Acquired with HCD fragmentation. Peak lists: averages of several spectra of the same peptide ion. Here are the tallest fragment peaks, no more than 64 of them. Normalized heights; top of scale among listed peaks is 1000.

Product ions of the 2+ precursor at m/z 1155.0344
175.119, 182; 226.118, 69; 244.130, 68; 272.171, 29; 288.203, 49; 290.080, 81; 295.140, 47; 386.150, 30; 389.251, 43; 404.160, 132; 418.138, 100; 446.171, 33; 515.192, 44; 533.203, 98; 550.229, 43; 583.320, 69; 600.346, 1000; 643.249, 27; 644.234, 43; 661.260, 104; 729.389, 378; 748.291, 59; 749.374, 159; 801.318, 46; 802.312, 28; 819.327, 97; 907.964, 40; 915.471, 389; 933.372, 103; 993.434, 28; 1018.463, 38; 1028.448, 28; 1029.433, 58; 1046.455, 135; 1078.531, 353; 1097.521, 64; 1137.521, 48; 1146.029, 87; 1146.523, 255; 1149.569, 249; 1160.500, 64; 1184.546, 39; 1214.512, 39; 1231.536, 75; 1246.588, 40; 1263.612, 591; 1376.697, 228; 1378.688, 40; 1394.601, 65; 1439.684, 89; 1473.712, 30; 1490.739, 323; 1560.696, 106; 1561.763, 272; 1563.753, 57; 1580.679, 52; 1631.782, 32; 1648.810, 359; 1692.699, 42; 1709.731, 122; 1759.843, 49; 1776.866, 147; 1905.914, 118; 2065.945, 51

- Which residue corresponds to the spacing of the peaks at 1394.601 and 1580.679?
  The gap is 186.078, which matches tryptophan (W), residue mass 186.079.

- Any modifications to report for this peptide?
  Yes. Modification(s): carbamidomethylation on C3.

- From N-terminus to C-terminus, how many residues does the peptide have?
  19 residues in total.

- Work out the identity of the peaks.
  y1 at 175.119; b2-H2O at 226.118; b2 at 244.130; y2 at 288.203; int(C[+57.0215]E) at 290.080; b3-H2O at 386.150; y3 at 389.251; b3 at 404.160; int(C[+57.0215]EQ) at 418.138; b4-H2O at 515.192; b4 at 533.203; int(AYWE) at 550.229; y5-NH3 at 583.320; y5 at 600.346; b5-H2O at 643.249; b5-NH3 at 644.234; b5 at 661.260; y6 at 729.389; b6 at 748.291; b7-H2O at 801.318; b7-H2O isotope at 802.312; b7 at 819.327; y7 at 915.471; b8 at 933.372; a9 at 1018.463; b9-H2O at 1028.448; b9-NH3 at 1029.433; b9 at 1046.455; y8 at 1078.531; y18²⁺ at 1097.521; p-H2O²⁺ at 1146.029; p-NH3²⁺ at 1146.523; y9 at 1149.569; b10 at 1160.500; b11-NH3 at 1214.512; b11 at 1231.536; y10-NH3 at 1246.588; y10 at 1263.612; y11 at 1376.697; b12 at 1394.601; y12-NH3 at 1473.712; y12 at 1490.739; y13 at 1561.763; b13 at 1580.679; y14-NH3 at 1631.782; y14 at 1648.810; b14-NH3 at 1692.699; b14 at 1709.731; y15-NH3 at 1759.843; y15 at 1776.866; y16 at 1905.914; y17 at 2065.945

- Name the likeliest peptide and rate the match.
  DKC[+57.0215]EQSANINAYWEPNTLR
Conf.: high, 99%